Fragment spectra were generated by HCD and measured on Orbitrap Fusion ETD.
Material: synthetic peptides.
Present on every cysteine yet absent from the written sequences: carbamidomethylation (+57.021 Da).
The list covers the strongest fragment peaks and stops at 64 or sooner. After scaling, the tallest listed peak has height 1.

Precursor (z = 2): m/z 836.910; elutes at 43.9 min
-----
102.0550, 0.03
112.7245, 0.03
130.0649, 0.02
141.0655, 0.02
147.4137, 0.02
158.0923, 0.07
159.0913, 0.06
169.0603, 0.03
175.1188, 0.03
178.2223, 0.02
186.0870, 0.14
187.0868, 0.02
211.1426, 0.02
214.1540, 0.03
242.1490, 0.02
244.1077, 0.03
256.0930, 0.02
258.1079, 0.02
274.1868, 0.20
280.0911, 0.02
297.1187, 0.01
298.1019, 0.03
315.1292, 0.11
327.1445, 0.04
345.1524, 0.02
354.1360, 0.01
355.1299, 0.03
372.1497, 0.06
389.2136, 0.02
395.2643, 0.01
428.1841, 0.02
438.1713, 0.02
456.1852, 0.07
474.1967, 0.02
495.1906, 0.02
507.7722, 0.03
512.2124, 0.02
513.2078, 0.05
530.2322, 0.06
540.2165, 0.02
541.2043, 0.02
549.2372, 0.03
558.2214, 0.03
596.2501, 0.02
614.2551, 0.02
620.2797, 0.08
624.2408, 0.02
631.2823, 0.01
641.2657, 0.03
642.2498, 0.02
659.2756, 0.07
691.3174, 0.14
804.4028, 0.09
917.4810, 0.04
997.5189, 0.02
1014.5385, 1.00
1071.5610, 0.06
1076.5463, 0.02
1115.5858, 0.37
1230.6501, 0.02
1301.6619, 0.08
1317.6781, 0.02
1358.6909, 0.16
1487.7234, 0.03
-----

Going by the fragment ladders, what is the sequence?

For the precursor at m/z 836.910 in charge state 2+, the neutral mass is 1671.805 Da.

y series, reading in from the C-terminus, initial value water plus a proton (19.018):
y1 175.1188: +156.1010 = R
y2 274.1868: +99.0680 = V
y3 389.2136: +115.0268 = D
y5 620.2797: +231.0661 = possibly A + C(+57.02)
y6 691.3174: +71.0377 = A
y7 804.4028: +113.0854 = L/I
y8 917.4810: +113.0782 = L/I
y9 1014.5385: +97.0575 = P
y10 1115.5858: +101.0473 = T
y11 1301.6619: +186.0761 = W
y12 1358.6909: +57.0290 = G
y13 1487.7234: +129.0325 = E
Mass difference, last y ion to MH+: 185.09 = possibly A + N, or G + Q

In the b series, reading runs from the N-terminus and begins at a proton (1.007):
b2 186.0870: +185.0797 = possibly A + N, or G + Q
b3 315.1292: +129.0422 = E
b4 372.1497: +57.0205 = G
b6 659.2756: +287.1259 = possibly M + R, or T + W

Reading, N- to C-terminus: {185.0797}EGWTPLLA{231.0661}DVR (unresolved stretches are given as masses). Read L as L or I.

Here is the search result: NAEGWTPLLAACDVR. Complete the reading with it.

The gap of 185.0797 is NA, calculated 185.080.
The gap of 231.0661 is AC[Carbamidomethyl], calculated 231.068.
Calculated mass 1671.804 Da; observed 1671.805 Da.

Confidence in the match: high, 99%
Peaks accounted for:
1014.5385	y9
1115.5858	y10
274.1868	y2
1358.6909	y12
186.0870	b2
691.3174	y6
315.1292	b3
804.4028	y7
620.2797	y5
1301.6619	y11
158.0923	a2
659.2756	b6
372.1497	b4
159.0913	immonium W
917.4810	y8
327.1445	int. GWT-H2O
175.1188	y1
507.7722	y9++
641.2657	b6-H2O
298.1019	b3-NH3
169.0603	b2-NH3
244.1077	int. GW
102.0550	immonium E
1487.7234	y13
345.1524	int. GWT
540.2165	b5-H2O
642.2498	b6-NH3
541.2043	b5-NH3
997.5189	y9-NH3
474.1967	int. EGWT
258.1079	int. AEG
211.1426	int. PL
389.2136	y3
187.0868	b2 iso1
631.2823	a6
395.2643	int. PLLA
297.1187	b3-H2O
354.1360	b4-H2O